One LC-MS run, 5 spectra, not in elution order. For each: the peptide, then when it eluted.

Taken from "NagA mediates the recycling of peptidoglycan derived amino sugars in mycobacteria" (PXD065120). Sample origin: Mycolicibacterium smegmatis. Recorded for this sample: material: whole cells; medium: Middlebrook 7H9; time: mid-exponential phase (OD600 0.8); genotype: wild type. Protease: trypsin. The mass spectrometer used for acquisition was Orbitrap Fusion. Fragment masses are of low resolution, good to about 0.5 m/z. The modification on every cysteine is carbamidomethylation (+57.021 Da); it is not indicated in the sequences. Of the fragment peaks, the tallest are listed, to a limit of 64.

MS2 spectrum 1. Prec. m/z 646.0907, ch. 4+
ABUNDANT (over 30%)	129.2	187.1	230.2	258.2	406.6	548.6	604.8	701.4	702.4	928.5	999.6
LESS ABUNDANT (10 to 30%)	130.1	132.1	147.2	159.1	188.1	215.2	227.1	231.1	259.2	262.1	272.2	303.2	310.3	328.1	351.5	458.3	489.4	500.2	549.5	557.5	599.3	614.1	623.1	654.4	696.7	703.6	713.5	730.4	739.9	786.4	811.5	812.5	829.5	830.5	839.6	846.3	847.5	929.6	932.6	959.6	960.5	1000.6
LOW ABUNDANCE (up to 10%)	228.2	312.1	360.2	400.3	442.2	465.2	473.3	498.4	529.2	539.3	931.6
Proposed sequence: AWITEELKANPETVAVQPWDRK
P(correct): 99%
Other candidates: none
Fragment matches: 147.2: y1, 303.2: y2, 701.4: y5, 351.5: y5^2, 829.5: y6, 928.5: y7, 999.6: y8, 713.5: y12^2, 258.2: b2, 730.4: b6, 129.2: y1-H2O, 230.2: a2, 159.1: immonium W, 702.4: y5 isotope, 830.5: y6 isotope, 929.6: y7 isotope, 1000.6: y8 isotope
Elution time: 73.6 minutes

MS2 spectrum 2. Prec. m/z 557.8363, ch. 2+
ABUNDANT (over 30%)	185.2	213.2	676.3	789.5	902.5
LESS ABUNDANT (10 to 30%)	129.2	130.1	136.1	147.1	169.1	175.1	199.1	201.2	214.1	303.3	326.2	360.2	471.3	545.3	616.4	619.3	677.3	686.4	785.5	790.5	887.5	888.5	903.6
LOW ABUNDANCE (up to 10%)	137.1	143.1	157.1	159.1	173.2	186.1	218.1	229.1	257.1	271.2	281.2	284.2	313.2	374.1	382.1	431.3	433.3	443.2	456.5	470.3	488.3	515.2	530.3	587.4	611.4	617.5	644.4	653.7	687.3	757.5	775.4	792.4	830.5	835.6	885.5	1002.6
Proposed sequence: LVIIGMQGGVK
P(correct): 99%
Other candidates: none
Fragment matches: 147.1: y1, 303.3: y3, 360.2: y4, 488.3: y5, 619.3: y6, 676.3: y7, 789.5: y8, 902.5: y9, 213.2: b2, 326.2: b3, 129.2: y1-H2O, 130.1: y1-NH3, 229.1: y2-NH3, 470.3: y5-H2O, 471.3: y5-NH3, 885.5: y9-NH3, 185.2: a2, 677.3: y7 isotope, 790.5: y8 isotope, 903.6: y9 isotope
Elution time: 58.6 minutes

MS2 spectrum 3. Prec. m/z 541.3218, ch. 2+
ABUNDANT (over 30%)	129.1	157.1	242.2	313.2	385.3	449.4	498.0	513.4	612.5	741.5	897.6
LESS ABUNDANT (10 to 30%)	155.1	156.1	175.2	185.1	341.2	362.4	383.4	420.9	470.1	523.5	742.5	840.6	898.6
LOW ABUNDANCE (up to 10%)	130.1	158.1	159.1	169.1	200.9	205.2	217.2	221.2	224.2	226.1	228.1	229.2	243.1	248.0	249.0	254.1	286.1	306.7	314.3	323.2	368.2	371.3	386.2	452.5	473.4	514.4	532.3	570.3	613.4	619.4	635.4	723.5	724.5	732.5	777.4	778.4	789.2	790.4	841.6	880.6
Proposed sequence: SPGVEVKPLR
P(correct): 99%
Other candidates: none
Fragment matches: 175.2: y1, 385.3: y3, 513.4: y4, 612.5: y5, 741.5: y6, 371.3: y6^2, 840.6: y7, 420.9: y7^2, 897.6: y8, 449.4: y8^2, 498.0: y9^2, 185.1: b2, 242.2: b3, 341.2: b4, 470.1: b5, 368.2: y3-NH3, 723.5: y6-H2O, 362.4: y6-H2O^2, 880.6: y8-NH3, 224.2: b3-H2O, 323.2: b4-H2O, 777.4: b8-NH3, 157.1: a2, 313.2: a4, 532.3: precursor-H2O^2, 386.2: y3 isotope, 514.4: y4 isotope, 613.4: y5 isotope, 742.5: y6 isotope, 841.6: y7 isotope, 898.6: y8 isotope
Elution time: 26.9 minutes

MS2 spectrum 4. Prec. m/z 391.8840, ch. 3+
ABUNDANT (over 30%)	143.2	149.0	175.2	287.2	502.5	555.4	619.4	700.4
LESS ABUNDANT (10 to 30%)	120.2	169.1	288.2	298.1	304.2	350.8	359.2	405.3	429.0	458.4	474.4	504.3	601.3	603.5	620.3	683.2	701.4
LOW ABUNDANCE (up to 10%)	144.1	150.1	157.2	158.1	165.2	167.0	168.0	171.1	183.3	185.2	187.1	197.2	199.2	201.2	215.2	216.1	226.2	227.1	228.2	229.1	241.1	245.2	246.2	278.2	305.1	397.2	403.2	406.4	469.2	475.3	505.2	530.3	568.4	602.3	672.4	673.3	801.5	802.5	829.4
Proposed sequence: GLFRPEAVER
P(correct): 99%
Other candidates: none
Fragment matches: 175.2: y1, 304.2: y2, 403.2: y3, 603.5: y5, 429.0: y7^2, 502.5: y8^2, 171.1: b2, 157.2: y1-H2O, 158.1: y1-NH3, 287.2: y2-NH3, 143.2: a2, 350.8: y6^2 or b6^2, 474.4: y4 or b4, 700.4: y6 or b6, 120.2: immonium F
Elution time: 33.5 minutes

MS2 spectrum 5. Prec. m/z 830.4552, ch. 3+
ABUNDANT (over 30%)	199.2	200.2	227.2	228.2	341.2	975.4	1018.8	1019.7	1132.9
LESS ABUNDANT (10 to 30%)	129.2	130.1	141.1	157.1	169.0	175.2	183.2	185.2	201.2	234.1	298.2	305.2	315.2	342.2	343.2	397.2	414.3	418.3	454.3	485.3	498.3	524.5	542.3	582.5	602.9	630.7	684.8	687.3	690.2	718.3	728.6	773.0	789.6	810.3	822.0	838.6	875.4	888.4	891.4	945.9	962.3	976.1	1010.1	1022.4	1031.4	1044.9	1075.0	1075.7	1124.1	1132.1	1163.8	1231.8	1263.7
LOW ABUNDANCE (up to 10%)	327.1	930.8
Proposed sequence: IINISSSVVVTGRPNYAHYIASK
P(correct): 99%
Other candidates: none
Fragment matches: 234.1: y2, 305.2: y3, 418.3: y4, 718.3: y6, 582.5: y10^2, 838.6: y15^2, 888.4: y16^2, 975.4: y18^2, 1018.8: y19^2, 1075.0: y20^2, 1132.1: y21^2, 227.2: b2, 341.2: b3, 454.3: b4, 129.2: y1-H2O, 199.2: a2
Elution time: 59.3 minutes